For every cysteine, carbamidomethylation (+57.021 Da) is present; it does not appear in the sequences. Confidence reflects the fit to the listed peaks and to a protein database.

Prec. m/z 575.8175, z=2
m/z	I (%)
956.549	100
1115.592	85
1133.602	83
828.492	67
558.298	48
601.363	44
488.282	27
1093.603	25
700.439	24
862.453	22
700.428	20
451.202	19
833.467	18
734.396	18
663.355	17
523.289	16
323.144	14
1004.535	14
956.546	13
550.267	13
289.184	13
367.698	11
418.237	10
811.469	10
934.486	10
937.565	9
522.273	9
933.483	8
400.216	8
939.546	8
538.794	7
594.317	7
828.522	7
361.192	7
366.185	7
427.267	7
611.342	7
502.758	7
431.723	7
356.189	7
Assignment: GHQQVIAQAAK
Confidence: high
Modifications: none; Backbone bonds with an ion: 10 of 10; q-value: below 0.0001; Source protein: Riboflavin biosynthesis protein (CCNA_00740, A0A0H3C659); Protein's organism: Caulobacter vibrioides
Matched peaks:
289.184 → y3
323.144 → b3
356.189 → internal QQV
367.698 → b7²⁺
400.216 → y4-NH3
431.723 → b8²⁺
451.202 → b4
488.282 → y5
502.758 → b10²⁺
522.273 → a5
538.794 → y10-NH3²⁺
550.267 → b5
601.363 → y6
663.355 → b6
700.439 → y7
734.396 → b7
811.469 → y8-NH3
828.492 → y8
862.453 → b8
933.483 → b9
956.549 → y9
1004.535 → b10
1093.603 → y10

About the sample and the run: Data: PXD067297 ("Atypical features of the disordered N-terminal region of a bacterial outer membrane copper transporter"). The sample was taken from Caulobacter vibrioides NA1000. Experimental condition: strain: NA1000; medium: PYE. Enzyme: trypsin. Data were collected on timsTOF Pro.